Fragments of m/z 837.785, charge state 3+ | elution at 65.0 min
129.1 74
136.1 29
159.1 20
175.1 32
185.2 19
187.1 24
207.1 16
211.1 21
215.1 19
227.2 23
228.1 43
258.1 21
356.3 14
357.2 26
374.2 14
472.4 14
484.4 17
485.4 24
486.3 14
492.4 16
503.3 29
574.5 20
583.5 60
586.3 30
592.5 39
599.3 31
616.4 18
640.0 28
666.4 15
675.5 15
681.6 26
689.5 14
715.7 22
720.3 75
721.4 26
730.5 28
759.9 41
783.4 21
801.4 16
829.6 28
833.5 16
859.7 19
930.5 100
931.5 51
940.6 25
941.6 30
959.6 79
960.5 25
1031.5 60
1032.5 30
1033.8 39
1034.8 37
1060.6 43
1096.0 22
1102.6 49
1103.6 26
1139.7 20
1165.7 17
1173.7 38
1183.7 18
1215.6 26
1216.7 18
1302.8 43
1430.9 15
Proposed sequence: VQELEKQQVTILATPLPEESMK
Match confidence: 0.99
Other candidates: nothing close
Mods: none; Chemical formula: C110H187N27O37S; Monoisotopic mass: 2510.3302 Da; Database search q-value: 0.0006; Organism: Homo sapiens; Measured neutral mass: 2510.333 Da
Ion assignments: y1-H2O = 129.1 | b2-NH3 = 211.1 | b2 = 228.1 | b3 = 357.2 | b8²⁺ = 492.4 | b10²⁺ = 592.5 | b5 = 599.3 | b11-H2O²⁺ = 640.0 | y18³⁺ = 681.6 | y13²⁺ = 715.7 | y6 = 720.3 | y6 isotope = 721.4 | y7 = 833.5 | y8 = 930.5 | y8 isotope = 931.5 | y9 = 1031.5 | y9 isotope = 1032.5 | y10 = 1102.6 | y10 isotope = 1103.6 | b10-H2O = 1165.7 | y11 = 1215.6 | y11 isotope = 1216.7

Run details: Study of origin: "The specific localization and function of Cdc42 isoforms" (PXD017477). The biological material was derived from Homo sapiens. Conditions of this sample: strain: HEK; material: cell lysate; extract: GFP-Trap immunoprecipitation, on-bead trypsin/LysC digest; time: 2 days after transfection. For digestion, trypsin was used. Acquired on Orbitrap Fusion with HCD. Expect fragment mass errors of up to 0.5 m/z.